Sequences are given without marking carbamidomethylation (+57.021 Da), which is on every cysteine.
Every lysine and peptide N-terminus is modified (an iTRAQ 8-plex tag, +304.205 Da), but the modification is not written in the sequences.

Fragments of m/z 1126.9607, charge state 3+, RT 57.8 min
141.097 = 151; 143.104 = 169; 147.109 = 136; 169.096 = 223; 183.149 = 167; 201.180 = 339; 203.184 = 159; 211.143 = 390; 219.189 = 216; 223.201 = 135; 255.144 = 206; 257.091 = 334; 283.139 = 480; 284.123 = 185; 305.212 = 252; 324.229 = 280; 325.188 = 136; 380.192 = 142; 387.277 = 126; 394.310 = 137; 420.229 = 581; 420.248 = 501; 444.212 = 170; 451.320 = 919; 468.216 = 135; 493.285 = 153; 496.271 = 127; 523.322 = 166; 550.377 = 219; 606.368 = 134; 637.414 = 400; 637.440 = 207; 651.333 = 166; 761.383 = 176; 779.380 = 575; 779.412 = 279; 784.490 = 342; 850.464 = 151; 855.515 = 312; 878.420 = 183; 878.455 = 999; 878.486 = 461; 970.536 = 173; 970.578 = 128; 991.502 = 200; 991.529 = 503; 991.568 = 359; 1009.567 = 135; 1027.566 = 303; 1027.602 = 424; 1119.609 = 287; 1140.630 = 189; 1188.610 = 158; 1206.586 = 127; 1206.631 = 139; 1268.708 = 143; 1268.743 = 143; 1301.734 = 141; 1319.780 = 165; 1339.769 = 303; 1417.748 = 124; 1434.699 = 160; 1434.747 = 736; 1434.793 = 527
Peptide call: N[Deamidated]GSSQVLQSLDPANPLLAQLGDAFSVK
Estimated probability: 98%
Mods: deamidation on N1
Molecular formula: C135[13C]14H244N38[15N]2O48
Theoretical neutral mass: 3377.8292 Da
Backbone bonds with an ion: 17 of 26
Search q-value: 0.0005
Organism: Arachis hypogaea
Order not shown by the fragments: G2-S4, L10-D11, P12-L17, Q19-L20
Marked peaks: 169.096 internal-PA; 183.149 internal-PL-CO; 211.143 internal-PL; 283.139 internal-PAN; 284.123 internal-DPA; 305.212 cleaved tag; 324.229 internal-PLL; 325.188 internal-NPL; 380.192 internal-PANP; 420.248 b1; 444.212 internal-QSLD; 451.320 y1; 523.322 internal-PLLAQ; 550.377 y2; 637.414 y3; 651.333 b4; 761.383 b5-H2O; 779.380 b5; 784.490 y4; 850.464 a6; 855.515 y5; 878.455 b6; 970.536 y6; 991.529 b7; 1009.567 y7-H2O; 1027.566 y7; 1119.609 b8; 1188.610 b9-H2O; 1206.631 b9; 1268.708 y9; 1339.769 y10; 1434.747 b11

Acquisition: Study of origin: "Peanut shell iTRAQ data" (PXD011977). Taxon: Arachis hypogaea. Proteomic identification and quantitation of peanut shells under different treatment conditions. Samples were iTRAQ-labelled, pooled into two multiplexed sets, and each set was separated into high-pH reversed-phase fractions analysed by LC-MS/MS. Sample conditions: run type: fraction series; material: shell; extract: high-pH reversed-phase peptide fraction; itraq channels: mixed treatment conditions. Proteins were digested with trypsin. The mass spectrometer used for acquisition was TripleTOF 5600.